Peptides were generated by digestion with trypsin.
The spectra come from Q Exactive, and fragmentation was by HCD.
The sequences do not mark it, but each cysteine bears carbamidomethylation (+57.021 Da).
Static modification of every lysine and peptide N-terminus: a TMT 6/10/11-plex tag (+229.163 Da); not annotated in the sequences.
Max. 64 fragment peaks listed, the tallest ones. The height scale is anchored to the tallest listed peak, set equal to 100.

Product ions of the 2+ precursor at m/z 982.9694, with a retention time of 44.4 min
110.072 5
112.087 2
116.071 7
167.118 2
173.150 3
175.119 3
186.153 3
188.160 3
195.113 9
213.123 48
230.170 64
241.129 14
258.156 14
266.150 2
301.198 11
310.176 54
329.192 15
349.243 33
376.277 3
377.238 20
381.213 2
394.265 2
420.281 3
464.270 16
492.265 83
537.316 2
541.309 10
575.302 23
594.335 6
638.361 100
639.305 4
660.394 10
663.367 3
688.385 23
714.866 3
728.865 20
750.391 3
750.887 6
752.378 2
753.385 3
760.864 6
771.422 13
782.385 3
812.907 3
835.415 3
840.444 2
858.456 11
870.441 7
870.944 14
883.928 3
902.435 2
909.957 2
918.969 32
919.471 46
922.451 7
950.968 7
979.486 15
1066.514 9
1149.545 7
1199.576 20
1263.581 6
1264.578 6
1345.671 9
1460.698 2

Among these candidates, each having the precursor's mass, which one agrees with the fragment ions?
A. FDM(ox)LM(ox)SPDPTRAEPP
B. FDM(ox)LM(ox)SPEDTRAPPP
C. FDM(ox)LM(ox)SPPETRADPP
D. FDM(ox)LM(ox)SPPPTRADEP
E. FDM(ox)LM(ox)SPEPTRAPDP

Answer B: FDM(ox)LM(ox)SPEDTRAPPP.

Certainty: 0.99
Ion assignments: 116.071 [y1] | 213.123 [y2] | 310.176 [y3] | 381.213 [y4] | 537.316 [y5] | 638.361 [y6] | 753.385 [y7] | 979.486 [y9] | 1066.514 [y10] | 377.238 [b1] | 492.265 [b2] | 639.305 [b3] | 752.378 [b4] | 195.113 [y2-H2O] | 1149.545 [y11-CH4SO] | 575.302 [b3-CH4SO] | 688.385 [b4-CH4SO] | 922.451 [b6-CH4SO] | 1263.581 [b9-CH4SO] | 349.243 [a1] | 464.270 [a2] | 950.968 [precursor-CH4SO^2] | 258.156 [internal-TR] | 266.150 [internal-APP] | 329.192 [internal-TRA] | 112.087 [imm(R-NH3)] | 230.170 [cleaved tag] | 1264.578 [b9-CH4SO iso1]